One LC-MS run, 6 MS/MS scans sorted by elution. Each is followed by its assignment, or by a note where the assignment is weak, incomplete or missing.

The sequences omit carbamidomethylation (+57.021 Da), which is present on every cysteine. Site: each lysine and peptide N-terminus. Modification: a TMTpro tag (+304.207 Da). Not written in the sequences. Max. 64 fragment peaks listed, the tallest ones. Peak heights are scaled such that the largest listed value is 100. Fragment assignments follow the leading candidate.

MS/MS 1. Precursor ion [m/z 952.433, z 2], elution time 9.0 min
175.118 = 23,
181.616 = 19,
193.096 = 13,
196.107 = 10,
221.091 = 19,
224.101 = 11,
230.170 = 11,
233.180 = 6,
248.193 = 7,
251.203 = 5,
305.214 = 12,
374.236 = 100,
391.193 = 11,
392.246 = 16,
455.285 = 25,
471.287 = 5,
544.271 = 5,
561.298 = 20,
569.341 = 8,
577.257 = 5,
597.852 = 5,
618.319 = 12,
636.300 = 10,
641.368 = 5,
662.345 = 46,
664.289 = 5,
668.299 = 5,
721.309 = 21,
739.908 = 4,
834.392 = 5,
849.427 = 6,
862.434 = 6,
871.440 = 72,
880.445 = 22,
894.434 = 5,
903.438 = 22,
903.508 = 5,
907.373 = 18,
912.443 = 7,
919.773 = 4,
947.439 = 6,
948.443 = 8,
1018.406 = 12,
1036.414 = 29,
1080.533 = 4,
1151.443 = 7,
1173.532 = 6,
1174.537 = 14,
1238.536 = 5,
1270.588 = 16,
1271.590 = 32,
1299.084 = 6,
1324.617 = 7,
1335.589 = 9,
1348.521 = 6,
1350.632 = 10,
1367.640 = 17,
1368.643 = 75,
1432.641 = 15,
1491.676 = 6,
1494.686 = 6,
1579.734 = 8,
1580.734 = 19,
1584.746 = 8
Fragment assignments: y1 = 175.118, whole tag = 305.214, b2-H3PO4 = 471.287, y5-NH3 = 544.271, y5 = 561.298, y6 = 662.345, y8-NH3 = 907.373, y9-CH4SO = 947.439, y9-CH4SO isotope = 948.443, y11-CH4SO = 1173.532, y11-CH4SO isotope = 1174.537, y12-CH4SO = 1270.588, y12-CH4SO isotope = 1271.590, y13-CH4SO = 1367.640, y13-CH4SO isotope = 1368.643
Sequence: S[Phospho]PPPESM[Oxidation]DTPTSTR isolated at M+1
Assignment confidence: uncertain, 50%
Other possibilities: SPPPES[Phospho]M[Oxidation]DTPTSTR isolated at M+1 - outside chance, 35%; none of these - outside chance, 15%
Taxon: Homo sapiens

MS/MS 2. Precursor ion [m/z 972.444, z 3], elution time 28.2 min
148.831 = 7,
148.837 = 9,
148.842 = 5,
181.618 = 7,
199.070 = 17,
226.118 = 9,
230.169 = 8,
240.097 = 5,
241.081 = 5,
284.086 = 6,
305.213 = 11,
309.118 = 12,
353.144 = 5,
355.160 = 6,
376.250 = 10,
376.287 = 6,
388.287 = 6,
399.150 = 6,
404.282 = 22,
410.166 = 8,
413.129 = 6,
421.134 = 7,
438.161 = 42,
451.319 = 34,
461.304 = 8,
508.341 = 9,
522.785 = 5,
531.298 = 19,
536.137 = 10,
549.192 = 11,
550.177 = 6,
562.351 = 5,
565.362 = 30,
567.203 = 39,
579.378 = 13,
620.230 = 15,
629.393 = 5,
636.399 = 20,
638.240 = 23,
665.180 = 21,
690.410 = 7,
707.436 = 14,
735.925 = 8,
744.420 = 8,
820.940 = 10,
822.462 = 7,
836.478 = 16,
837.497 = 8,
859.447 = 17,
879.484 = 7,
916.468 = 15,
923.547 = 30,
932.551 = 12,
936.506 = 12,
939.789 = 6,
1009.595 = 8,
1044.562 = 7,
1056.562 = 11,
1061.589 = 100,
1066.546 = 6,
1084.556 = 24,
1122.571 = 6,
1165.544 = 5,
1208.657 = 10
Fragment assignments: int(GPA) = 226.118, whole tag = 305.213, a1 = 376.287, int(PADD) = 399.150, b1 = 404.282, y1 = 451.319, b2 = 461.304, y2 = 508.341, y3 = 565.362, b4 = 629.393, y4 = 636.399, b5 = 744.420, y6 = 822.462, b6 = 859.447, y7 = 879.484, b7 = 916.468, y8 = 936.506, a9 = 1056.562, b9-H2O = 1066.546, b9 = 1084.556, y10 = 1122.571
Sequence: VGPADDGPAPS[Phospho]GEEEGEGGGEAGGK isolated at M+1
Assignment confidence: secure, 99%
Theoretical neutral mass: 2913.3163 Da
Intensity explained: 32%
Taxon: Homo sapiens

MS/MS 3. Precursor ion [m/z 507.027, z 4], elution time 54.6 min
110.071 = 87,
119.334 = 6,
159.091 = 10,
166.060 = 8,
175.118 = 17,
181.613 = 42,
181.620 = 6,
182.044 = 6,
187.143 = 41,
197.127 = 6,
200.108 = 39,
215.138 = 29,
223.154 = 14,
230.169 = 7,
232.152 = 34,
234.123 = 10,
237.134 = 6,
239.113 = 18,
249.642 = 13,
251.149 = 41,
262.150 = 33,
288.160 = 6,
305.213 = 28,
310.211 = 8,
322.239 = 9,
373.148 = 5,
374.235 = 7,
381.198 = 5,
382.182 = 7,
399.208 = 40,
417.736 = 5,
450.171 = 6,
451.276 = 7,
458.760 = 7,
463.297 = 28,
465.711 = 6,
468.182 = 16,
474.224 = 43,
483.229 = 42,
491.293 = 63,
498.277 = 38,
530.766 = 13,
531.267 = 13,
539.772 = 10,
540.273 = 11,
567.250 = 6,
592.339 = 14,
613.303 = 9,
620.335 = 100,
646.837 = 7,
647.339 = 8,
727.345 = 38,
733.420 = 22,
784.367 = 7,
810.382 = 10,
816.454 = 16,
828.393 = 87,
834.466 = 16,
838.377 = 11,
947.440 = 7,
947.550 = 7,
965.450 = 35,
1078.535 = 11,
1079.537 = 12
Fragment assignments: imm. H = 110.071, imm. W = 159.091, y1 = 175.118, int(LT-CO) = 187.143, int(LT-H2O) = 197.127, y3++ = 200.108, int(LT) = 215.138, int(LH-CO) = 223.154, int(VH) = 237.134, int(HT) = 239.113, y4++ = 249.642, int(LH) = 251.149, y2 = 262.150, whole tag = 305.213, y3-H2O = 381.198, y3-NH3 = 382.182, y3 = 399.208, a1 = 463.297, int(HTND) = 468.182, y8-H2O++ = 474.224, y8++ = 483.229, b1 = 491.293, y4 = 498.277, y9-H2O++ = 530.766, y9-H2O++ isotope = 531.267, y9++ = 539.772, y9++ isotope = 540.273, a2 = 592.339, y5 = 613.303, b2 = 620.335, y11++ = 646.837, y11++ isotope = 647.339, y6 = 727.345, b3 = 733.420, y7-H2O = 810.382, b4-H2O = 816.454, y7 = 828.393, b4 = 834.466, y8-H2O = 947.440, b5 = 947.550, y8 = 965.450, y9 = 1078.535, y9 isotope = 1079.537
Sequence: WELTILHTNDVHSR
Assignment confidence: secure, 99%
Theoretical neutral mass: 2024.0764 Da
Intensity explained: 84%
Taxon: Homo sapiens
Specificity: one end was not made by the enzyme

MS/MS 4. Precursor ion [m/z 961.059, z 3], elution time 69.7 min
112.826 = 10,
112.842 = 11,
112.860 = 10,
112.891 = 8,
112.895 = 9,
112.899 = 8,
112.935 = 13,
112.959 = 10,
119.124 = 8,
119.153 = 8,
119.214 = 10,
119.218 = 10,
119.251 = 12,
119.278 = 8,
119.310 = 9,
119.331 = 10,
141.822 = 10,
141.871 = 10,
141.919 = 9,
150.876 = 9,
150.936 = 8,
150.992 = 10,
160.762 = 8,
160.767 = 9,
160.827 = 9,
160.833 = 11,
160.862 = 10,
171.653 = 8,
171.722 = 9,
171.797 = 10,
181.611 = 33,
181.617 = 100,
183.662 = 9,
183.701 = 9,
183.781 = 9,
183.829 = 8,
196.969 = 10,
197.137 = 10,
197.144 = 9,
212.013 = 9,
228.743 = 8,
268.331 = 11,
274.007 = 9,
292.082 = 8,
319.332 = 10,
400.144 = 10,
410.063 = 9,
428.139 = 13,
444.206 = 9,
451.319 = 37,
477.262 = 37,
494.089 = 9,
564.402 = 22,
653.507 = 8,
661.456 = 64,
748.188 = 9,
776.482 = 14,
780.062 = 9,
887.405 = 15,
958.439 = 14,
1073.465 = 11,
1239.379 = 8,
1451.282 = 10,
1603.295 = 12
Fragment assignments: y1 = 451.319, b2 = 477.262, y2 = 564.402, y3 = 661.456, y4 = 776.482, b6-H3PO4 = 887.405, b7-H3PO4 = 958.439, b8-H3PO4 = 1073.465
Sequence: GDPDS[Phospho]EADS[Phospho]IDS[Phospho]DQEDPLK
Assignment confidence: probable, 85%
Other possibilities: none of these - outside chance, 15%
Theoretical neutral mass: 2880.1526 Da
Intensity explained: 25%
Taxon: Homo sapiens

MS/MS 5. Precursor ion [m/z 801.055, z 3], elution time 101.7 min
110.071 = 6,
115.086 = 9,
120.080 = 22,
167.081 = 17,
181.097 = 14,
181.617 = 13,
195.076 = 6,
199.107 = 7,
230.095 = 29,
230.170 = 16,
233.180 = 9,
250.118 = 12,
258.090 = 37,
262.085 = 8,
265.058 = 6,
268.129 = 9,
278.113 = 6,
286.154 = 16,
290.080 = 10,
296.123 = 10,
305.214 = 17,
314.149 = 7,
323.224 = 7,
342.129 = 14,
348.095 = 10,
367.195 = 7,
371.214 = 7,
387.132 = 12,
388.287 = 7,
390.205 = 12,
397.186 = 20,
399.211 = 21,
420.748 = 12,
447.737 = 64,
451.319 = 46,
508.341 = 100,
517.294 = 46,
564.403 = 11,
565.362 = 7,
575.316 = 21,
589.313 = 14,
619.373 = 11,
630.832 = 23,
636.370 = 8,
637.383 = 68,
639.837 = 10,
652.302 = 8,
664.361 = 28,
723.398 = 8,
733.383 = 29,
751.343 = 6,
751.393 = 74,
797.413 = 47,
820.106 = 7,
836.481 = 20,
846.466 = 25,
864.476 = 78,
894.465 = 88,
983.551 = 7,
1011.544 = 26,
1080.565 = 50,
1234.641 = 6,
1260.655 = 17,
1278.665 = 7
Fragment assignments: imm. F = 120.080, int(PT-H2O) = 181.097, int(PT) = 199.107, int(PC-CO) = 230.095, int(PC) = 258.090, int(CE-CO) = 262.085, int(S[Phospho]P) = 265.058, int(CE) = 290.080, whole tag = 305.214, int(PCE) = 387.132, y4-H2O++ = 390.205, y4++ = 399.211, y5++ = 447.737, y1 = 451.319, y2 = 508.341, b2 = 517.294, y3-H2O = 619.373, a3 = 636.370, y3 = 637.383, b3 = 664.361, a4 = 723.398, b4-H2O = 733.383, b4 = 751.393, y4 = 797.413, a5 = 836.481, b5-H2O = 846.466, b5 = 864.476, y5 = 894.465, a6 = 983.551, b6 = 1011.544, b7-H3PO4 = 1080.565, b9-H3PO4 = 1278.665
Sequence: PDFSLFS[Phospho]PTMPCEGK
Assignment confidence: secure, 99%
Theoretical neutral mass: 2400.1392 Da
Intensity explained: 74%
Taxon: Homo sapiens

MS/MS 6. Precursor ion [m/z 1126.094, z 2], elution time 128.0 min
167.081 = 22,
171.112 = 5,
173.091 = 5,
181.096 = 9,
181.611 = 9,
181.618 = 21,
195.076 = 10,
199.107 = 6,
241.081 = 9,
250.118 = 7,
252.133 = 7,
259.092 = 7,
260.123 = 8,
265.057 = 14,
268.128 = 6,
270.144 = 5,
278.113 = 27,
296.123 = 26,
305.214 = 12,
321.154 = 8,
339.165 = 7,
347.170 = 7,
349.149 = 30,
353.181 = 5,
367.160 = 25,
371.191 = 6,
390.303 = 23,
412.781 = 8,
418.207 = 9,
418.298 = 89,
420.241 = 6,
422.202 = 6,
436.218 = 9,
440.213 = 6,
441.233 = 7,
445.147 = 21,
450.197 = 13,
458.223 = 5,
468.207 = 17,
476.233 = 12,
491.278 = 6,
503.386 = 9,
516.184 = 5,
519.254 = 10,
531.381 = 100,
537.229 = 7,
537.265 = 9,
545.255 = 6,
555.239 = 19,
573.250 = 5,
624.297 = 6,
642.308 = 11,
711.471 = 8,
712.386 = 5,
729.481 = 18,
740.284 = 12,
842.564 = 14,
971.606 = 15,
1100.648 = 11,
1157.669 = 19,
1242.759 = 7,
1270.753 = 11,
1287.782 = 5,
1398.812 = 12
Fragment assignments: int(GL) = 171.112, int(TA) = 173.091, int(PT-H2O) = 181.096, int(PT) = 199.107, int(EE-H2O) = 241.081, int(PTA-H2O) = 252.133, int(EE) = 259.092, y3-H2O = 260.123, int(PS[Phospho]) = 265.057, int(PTA) = 270.144, whole tag = 305.214, int(PTAT) = 371.191, a1 = 390.303, b1 = 418.298, int(PTLE) = 441.233, y5-H2O = 458.223, y5 = 476.233, a2 = 503.386, b2 = 531.381, y6-H3PO4 = 545.255, y7-H3PO4 = 642.308, b4-H2O = 711.471, b4 = 729.481, y7 = 740.284, b5 = 842.564, b6 = 971.606, b7 = 1100.648, b8 = 1157.669, a9 = 1242.759, b9 = 1270.753, b10 = 1398.812
Sequence: IIPTLEEGLQLPS[Phospho]PTATS
Assignment confidence: secure, 98%
Theoretical neutral mass: 2250.1721 Da
Intensity explained: 56%
Taxon: Homo sapiens
Specificity: one end was not made by the enzyme

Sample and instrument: Sample origin: Homo sapiens. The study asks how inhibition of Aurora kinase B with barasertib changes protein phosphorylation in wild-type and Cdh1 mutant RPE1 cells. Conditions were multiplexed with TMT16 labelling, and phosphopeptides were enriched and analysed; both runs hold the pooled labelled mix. Conditions of this sample: strain: RPE1; material: cells; tmt mix: wild type and Cdh1 mutant, barasertib and untreated. Digestion was done with trypsin. Instrument: Orbitrap Eclipse; fragmentation: HCD.